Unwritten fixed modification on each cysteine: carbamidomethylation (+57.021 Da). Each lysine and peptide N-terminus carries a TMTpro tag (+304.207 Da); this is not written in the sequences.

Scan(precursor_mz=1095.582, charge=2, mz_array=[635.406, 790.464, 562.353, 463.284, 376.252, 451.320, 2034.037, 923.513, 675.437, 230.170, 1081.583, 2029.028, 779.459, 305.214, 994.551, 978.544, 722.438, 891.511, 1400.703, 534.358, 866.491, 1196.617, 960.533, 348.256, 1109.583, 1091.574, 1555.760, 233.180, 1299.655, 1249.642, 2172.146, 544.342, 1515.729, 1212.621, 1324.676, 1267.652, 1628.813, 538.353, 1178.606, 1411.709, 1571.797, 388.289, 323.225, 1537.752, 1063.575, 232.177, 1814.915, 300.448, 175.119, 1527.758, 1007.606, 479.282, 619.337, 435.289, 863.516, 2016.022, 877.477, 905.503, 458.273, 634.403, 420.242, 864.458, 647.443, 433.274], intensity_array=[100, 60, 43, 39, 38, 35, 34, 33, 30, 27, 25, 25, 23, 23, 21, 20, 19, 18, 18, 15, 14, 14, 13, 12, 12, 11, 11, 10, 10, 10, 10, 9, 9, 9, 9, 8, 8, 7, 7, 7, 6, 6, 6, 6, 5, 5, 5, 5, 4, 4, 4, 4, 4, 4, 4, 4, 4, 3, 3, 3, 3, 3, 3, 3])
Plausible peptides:
1. ASVLDTSMSAGSGSPSK (confident)
Chemical formula: C79[13C]14H158N20[15N]4O33S
Calculated mass: 2189.1495 Da
Explained intensity: 82%
Bond coverage: 16 of 16
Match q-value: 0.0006
Taxon: Homo sapiens
Interpreted peaks: 451.320 = y1, 538.353 = y2, 635.406 = y3, 722.438 = y4, 779.459 = y5, 866.491 = y6, 923.513 = y7, 994.551 = y8, 1081.583 = y9, 1212.621 = y10, 1299.655 = y11, 1400.703 = y12, 1515.729 = y13, 1628.813 = y14, 1814.915 = y16, 376.252 = b1, 463.284 = b2, 562.353 = b3, 675.437 = b4, 790.464 = b5, 891.511 = b6, 978.544 = b7, 1109.583 = b8, 1196.617 = b9, 1267.652 = b10, 1324.676 = b11, 1411.709 = b12, 1555.760 = b14, 905.503 = y7-H2O, 1063.575 = y9-H2O, 544.342 = b3-H2O, 960.533 = b7-H2O, 1091.574 = b8-H2O, 1178.606 = b9-H2O, 1249.642 = b10-H2O, 1537.752 = b14-H2O, 348.256 = a1, 435.289 = a2, 534.358 = a3, 647.443 = a4, 863.516 = a6, 1527.758 = a14, 305.214 = tag ion

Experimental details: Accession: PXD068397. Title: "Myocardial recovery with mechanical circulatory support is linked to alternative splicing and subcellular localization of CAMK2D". Species sampled: Homo sapiens. enzyme=trypsin. Mass spectrometer: Q Exactive HF-X. Fragment peaks have been charge-reduced to 1+ wherever their charge could be determined.